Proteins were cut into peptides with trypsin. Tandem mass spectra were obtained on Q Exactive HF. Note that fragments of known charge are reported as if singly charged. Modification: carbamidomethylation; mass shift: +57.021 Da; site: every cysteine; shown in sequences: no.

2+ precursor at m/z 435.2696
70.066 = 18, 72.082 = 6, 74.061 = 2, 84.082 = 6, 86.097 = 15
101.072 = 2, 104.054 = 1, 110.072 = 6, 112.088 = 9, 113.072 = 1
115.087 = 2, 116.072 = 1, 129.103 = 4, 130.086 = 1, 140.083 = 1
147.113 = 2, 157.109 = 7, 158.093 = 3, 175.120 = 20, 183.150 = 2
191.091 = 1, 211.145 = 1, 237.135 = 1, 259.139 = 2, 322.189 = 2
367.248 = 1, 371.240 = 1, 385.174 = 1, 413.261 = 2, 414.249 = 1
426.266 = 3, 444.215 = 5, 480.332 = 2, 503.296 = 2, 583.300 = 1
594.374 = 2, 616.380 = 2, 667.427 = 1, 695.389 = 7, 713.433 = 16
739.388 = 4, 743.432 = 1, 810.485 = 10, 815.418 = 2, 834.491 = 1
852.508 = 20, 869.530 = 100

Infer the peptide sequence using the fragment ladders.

From precursor m/z 435.2696 and charge 2+, the neutral mass comes to 868.525 Da.

y ions read from the C-terminal end; the starting point is water plus a proton (19.018):
y1 175.120: +156.102 = R
y? 503.296: +328.176 = an unassigned stretch
y? 616.380: +113.084 = L/I
y? 713.433: +97.053 = P
MH+ - last y ion: 156.10 = R

b series, reading in from the N-terminus, initial value a proton (1.007):
b? 367.248: +366.241 = an unassigned stretch
b? 480.332: +113.084 = L/I
b? 594.374: +114.042 = N
Final b -> MH+ less water: 257.15 = maybe E + K, or R + T; order not shown

From b 594.374, y 175.120 and the neutral mass: 101.05 = T

We match the spectrum to RPIINTR, calculated mass 868.524 Da. These steps cannot tell L from I.

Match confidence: near certain, 99%
Fragment assignments:
mz,ion
70.066,P immonium
74.061,T immonium
86.097,L/I immonium
112.088,R-NH3 immonium
157.109,y1-H2O
158.093,y1-NH3
175.120,y1
237.135,b2-NH3
259.139,y2-NH3
367.248,b3
426.266,p-H2O++
480.332,b4
503.296,y4
594.374,b5
616.380,y5
713.433,y6
869.530,p